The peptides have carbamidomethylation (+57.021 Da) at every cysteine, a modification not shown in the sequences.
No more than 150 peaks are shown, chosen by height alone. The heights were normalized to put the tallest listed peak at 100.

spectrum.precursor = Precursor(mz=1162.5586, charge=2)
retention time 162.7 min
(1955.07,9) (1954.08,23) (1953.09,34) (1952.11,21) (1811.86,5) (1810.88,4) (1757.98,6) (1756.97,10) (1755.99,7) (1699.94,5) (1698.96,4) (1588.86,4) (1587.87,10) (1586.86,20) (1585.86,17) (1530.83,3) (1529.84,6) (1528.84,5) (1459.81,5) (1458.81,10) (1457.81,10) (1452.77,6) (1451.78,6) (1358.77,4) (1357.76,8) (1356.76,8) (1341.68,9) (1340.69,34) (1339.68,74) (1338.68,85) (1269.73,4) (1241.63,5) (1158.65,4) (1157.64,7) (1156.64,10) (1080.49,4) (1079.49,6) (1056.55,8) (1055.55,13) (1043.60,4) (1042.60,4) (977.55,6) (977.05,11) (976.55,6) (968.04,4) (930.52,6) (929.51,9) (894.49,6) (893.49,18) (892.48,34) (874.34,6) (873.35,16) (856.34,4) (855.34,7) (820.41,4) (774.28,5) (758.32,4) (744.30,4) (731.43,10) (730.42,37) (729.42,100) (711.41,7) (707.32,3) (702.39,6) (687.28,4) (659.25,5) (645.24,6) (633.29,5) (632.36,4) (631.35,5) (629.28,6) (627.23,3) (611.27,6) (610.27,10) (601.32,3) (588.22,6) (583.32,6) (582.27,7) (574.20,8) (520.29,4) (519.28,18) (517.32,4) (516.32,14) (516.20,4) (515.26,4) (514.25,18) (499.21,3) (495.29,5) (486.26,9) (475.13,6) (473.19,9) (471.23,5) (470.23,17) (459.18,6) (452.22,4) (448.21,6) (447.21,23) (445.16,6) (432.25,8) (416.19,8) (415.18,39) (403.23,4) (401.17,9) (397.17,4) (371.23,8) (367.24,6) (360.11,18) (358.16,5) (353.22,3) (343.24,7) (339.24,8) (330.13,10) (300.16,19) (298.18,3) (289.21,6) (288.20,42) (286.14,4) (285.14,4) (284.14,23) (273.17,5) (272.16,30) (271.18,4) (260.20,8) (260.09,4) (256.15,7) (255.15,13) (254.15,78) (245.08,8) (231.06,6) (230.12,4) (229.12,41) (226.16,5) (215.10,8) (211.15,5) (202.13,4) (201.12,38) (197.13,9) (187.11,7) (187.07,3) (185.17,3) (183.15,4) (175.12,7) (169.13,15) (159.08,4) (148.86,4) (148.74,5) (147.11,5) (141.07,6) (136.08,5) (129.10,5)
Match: DLADVDDEIPWYYPLSGDLK, secure
Modified residues: none
Elemental formula: C107H154N22O36
Theoretical neutral mass: 2323.0896 Da
Precursor error: +5.6 ppm
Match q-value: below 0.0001
Taxon: Candida albicans
Residues whose order the peaks leave open: D1-L2, D7-E8, G17-D18
Peak assignments: 147.11 -> y1 | 260.20 -> y2 | 432.25 -> y4 | 519.28 -> y5 | 632.36 -> y6 | 729.42 -> y7 | 892.48 -> y8 | 1055.55 -> y9 | 1241.63 -> y10 | 1338.68 -> y11 | 1451.78 -> y12 | 1810.88 -> y15 | 229.12 -> b2 | 300.16 -> b3 | 415.18 -> b4 | 514.25 -> b5 | 629.28 -> b6 | 873.35 -> b8 | 129.10 -> y1-H2O | 711.41 -> y7-H2O | 397.17 -> b4-H2O | 855.34 -> b8-H2O | 201.12 -> a2 | 272.16 -> a3 | 486.26 -> a5 | 183.15 -> int IP-CO | 187.07 -> int AD | 187.11 -> int DV-CO | 211.15 -> int IP | 215.10 -> int DV | 231.06 -> int DD | 245.08 -> int DE | 256.15 -> int PW-CO | 260.09 -> int SGD | 284.14 -> int PW | 286.14 -> int ADV | 298.18 -> int PLS | 330.13 -> int DVD | 358.16 -> int DEI | 360.11 -> int DDE | 401.17 -> int ADVD | 445.16 -> int DVDD | 447.21 -> int PWY | 459.18 -> int VDDE | 470.23 -> int PLSGD | 473.19 -> int DDEI | 583.32 -> int PLSGDL | 610.27 -> int PWYY | 707.32 -> int PWYYP | 820.41 -> int PWYYPL | 136.08 -> imm. Y | 202.13 -> a2+i | 230.12 -> b2+i | 273.17 -> a3+i | 285.14 -> int PW+i | 416.19 -> b4+i | 448.21 -> int PWY+i | 471.23 -> int PLSGD+i | 515.26 -> b5+i | 520.29 -> y5+i | 611.27 -> int PWYY+i | 730.42 -> y7+i | 731.43 -> y7+2i | 893.49 -> y8+i | 894.49 -> y8+2i | 1056.55 -> y9+i | 1339.68 -> y11+i | 1340.69 -> y11+2i | 1341.68 -> y11+3i | 1452.77 -> y12+i
Looks chimeric with: GTIVPVGLGATSLNINLADLDLR (2+, m/z 1161.66): 159.08 -> b2 | 175.12 -> y1 | 288.20 -> y2 | 371.23 -> b4 | 403.23 -> y3 | 516.32 -> y4 | 631.35 -> y5 | 929.51 -> y8 | 1042.60 -> y9 | 1156.64 -> y10 | 1356.76 -> y12 | 1457.81 -> y13 | 1528.84 -> y14 | 1585.86 -> y15 | 1698.96 -> y16

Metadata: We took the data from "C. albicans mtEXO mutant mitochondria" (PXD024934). Species: Candida albicans. Recorded for this sample: material: isolated mitochondria; extract: FASP trypsin digest. The digestion used trypsin. Peptides were fragmented with HCD and the spectra were recorded on LTQ Orbitrap Elite.